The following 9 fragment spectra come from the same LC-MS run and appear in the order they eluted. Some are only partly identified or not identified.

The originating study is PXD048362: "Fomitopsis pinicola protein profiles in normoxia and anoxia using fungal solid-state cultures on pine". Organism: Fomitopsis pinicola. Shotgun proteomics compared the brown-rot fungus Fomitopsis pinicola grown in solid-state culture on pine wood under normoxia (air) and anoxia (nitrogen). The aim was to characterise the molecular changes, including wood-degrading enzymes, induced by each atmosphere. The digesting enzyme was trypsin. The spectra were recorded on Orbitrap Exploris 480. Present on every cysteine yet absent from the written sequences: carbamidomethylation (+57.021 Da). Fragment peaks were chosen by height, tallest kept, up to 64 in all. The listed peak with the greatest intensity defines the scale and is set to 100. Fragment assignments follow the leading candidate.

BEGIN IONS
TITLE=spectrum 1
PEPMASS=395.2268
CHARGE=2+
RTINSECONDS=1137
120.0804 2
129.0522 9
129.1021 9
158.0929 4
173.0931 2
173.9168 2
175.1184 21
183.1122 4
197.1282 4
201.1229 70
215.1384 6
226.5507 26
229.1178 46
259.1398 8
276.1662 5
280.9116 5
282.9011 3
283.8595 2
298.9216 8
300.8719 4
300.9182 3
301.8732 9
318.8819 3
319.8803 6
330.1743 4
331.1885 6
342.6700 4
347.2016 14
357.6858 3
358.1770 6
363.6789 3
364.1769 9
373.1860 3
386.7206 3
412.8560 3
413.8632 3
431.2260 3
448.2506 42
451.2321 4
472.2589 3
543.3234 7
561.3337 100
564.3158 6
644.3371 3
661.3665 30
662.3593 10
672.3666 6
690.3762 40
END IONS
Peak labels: 175.1184 is y1, 276.1662 is y2, 347.2016 is y3, 448.2506 is y4, 561.3337 is y5, 690.3762 is y6, 229.1178 is b2, 158.0929 is y1-NH3, 259.1398 is y2-NH3, 330.1743 is y3-NH3, 431.2260 is y4-NH3, 543.3234 is y5-H2O, 672.3666 is y6-H2O, 201.1229 is a2, 173.0931 is internal TA, 197.1282 is internal LT-H2O, 215.1384 is internal LT
Ranked matches:
1. VELTATR, 98%
Stretches of unproven order: none

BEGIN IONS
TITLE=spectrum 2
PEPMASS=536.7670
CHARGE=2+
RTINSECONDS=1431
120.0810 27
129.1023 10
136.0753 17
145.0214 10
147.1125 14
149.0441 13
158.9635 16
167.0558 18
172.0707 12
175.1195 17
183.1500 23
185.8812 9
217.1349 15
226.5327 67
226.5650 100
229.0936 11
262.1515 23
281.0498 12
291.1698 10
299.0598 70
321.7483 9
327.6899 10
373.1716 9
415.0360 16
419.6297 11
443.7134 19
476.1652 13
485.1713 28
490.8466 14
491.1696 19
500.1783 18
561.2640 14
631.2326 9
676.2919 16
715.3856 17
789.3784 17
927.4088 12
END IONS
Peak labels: 175.1195 is y1, 262.1515 is y2, 561.2640 is y5, 676.2919 is y6, 789.3784 is y7, 443.7134 is y8++
Ranked matches:
1. VSPLDSPDSR, 90%
Stretches of unproven order: V1-S2, S6-D8

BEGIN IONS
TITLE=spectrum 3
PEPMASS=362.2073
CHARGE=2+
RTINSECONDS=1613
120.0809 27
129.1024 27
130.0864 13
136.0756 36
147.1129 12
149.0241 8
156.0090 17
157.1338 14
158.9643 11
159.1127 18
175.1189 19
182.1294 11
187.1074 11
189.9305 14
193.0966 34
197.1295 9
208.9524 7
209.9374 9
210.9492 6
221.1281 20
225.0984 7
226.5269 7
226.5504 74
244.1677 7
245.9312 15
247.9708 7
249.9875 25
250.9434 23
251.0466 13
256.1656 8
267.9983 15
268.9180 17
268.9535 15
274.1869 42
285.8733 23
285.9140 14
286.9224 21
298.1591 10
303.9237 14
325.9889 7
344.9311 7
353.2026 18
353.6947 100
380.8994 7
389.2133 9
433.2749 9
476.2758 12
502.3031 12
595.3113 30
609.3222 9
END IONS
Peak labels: -
Ranked matches: unknown

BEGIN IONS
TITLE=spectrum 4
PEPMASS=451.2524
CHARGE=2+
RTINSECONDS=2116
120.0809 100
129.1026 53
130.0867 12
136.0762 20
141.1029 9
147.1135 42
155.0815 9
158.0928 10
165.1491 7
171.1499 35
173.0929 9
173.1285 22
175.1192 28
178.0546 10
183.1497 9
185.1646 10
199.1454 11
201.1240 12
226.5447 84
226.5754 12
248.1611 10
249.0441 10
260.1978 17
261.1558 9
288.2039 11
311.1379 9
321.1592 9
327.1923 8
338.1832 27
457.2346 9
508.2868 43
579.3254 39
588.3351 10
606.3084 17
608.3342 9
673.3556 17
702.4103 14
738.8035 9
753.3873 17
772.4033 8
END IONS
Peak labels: -
Ranked matches: unknown

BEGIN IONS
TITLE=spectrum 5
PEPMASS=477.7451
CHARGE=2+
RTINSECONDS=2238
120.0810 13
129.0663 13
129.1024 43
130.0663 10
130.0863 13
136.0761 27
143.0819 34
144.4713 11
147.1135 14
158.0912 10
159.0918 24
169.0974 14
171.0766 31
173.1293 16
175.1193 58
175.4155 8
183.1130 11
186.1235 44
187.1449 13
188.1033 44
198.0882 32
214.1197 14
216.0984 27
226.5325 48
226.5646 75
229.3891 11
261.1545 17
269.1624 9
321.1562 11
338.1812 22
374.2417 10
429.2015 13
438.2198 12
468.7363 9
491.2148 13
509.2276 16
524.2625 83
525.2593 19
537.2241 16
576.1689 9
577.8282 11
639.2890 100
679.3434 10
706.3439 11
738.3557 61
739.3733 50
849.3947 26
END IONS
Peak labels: -
Ranked matches: not identified

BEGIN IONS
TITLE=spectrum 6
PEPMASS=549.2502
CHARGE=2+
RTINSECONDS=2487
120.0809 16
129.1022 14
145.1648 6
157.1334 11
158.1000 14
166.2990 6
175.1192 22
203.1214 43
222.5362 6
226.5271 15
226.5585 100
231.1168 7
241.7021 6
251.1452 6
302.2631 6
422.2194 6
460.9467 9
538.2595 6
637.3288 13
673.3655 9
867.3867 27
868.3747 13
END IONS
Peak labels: 175.1192 is y1, 538.2595 is y4, 637.3288 is y5, 867.3867 is y7, 231.1168 is b2, 203.1214 is a2, 120.0809 is imm(F)
Ranked matches:
1. MVDDVSFER, 90%
Stretches of unproven order: M1-V2, S6-E8

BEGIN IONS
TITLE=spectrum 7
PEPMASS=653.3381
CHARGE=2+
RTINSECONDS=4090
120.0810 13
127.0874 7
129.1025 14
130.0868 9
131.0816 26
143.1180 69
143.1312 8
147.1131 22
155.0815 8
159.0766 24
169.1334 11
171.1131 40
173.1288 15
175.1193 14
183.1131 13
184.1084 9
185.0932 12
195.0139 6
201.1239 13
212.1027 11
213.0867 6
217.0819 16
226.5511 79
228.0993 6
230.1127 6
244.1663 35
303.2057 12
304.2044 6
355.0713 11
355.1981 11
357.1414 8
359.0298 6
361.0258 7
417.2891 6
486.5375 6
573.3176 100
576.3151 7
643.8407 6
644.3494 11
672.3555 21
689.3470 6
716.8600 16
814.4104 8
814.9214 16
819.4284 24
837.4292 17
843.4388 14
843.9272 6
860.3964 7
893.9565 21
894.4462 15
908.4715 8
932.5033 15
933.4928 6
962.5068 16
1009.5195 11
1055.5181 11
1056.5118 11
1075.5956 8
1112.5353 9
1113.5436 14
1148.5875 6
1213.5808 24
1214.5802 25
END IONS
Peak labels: -
Ranked matches: unknown

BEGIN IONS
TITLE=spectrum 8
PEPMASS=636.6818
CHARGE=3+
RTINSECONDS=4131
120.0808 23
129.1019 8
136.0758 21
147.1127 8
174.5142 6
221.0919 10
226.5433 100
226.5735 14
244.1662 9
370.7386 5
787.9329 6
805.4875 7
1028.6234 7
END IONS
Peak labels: 147.1127 is y1, 244.1662 is y2, 1028.6234 is y9, 787.9329 is y14++, 221.0919 is b2, 129.1019 is y1-H2O, 120.0808 is imm(F), 136.0758 is imm(Y)
Ranked matches:
1. YGLPANYTGFIIKPEPK, 90%
Stretches of unproven order: Y1-G2, P4-T8, G9-E15

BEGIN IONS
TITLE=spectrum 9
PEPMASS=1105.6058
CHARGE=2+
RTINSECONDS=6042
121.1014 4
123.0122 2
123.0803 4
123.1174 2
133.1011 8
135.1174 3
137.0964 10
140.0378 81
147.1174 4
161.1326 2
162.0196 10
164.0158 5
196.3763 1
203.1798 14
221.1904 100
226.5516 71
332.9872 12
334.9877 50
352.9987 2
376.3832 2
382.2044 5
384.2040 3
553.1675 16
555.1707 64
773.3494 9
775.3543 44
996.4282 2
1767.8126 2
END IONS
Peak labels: -
Ranked matches: none found